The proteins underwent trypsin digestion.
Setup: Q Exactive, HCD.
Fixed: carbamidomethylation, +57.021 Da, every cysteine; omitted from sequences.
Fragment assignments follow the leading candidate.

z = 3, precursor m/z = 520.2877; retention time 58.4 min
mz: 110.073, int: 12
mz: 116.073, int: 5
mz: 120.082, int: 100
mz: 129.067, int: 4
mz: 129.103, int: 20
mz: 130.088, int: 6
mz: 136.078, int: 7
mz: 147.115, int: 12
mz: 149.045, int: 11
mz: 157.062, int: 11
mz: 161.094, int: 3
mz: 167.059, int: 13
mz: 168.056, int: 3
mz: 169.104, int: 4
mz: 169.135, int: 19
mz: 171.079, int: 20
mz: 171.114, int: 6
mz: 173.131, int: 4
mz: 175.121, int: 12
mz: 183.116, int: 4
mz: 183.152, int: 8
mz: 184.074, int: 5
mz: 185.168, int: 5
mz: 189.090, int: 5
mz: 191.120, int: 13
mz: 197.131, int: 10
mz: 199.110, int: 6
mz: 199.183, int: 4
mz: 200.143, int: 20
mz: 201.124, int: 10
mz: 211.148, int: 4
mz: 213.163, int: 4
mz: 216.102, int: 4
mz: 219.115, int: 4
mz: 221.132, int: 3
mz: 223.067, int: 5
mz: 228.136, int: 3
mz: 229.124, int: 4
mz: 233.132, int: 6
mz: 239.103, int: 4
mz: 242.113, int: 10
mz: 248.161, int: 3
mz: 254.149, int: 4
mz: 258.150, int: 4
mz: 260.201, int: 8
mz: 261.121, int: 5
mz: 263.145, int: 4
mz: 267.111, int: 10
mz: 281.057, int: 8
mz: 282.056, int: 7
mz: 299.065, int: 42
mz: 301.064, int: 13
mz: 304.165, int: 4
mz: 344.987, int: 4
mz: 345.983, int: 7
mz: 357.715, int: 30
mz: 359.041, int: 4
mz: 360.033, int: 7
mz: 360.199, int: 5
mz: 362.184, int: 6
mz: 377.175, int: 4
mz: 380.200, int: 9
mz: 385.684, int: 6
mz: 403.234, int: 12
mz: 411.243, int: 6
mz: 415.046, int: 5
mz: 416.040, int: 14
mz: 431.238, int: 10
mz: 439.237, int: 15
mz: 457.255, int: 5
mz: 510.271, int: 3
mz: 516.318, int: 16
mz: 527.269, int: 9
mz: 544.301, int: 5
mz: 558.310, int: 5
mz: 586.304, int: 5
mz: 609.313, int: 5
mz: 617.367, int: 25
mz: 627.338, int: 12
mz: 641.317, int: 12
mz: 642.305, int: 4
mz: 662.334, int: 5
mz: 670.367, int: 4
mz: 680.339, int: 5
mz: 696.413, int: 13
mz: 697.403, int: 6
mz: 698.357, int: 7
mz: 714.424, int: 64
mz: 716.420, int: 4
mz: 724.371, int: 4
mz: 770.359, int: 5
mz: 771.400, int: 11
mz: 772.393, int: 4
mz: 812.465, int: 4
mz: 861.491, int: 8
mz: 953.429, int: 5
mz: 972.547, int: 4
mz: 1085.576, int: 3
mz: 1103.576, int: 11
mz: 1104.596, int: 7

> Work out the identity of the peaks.
175.121: y1, 304.165: y2, 403.234: y3, 516.318: y4, 617.367: y5, 714.424: y6, 357.715: y6^2, 861.491: y7, 189.090: b2, 698.357: b9, 696.413: y6-H2O, 697.403: y6-NH3, 1085.576: y11-H2O, 171.079: b2-H2O, 242.113: b3-H2O, 609.313: b8-H2O, 680.339: b9-H2O, 161.094: a2, 439.237: int. PVGGGA, 120.082: F immonium

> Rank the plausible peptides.
STAPVGGGAFPTIVER, 0.99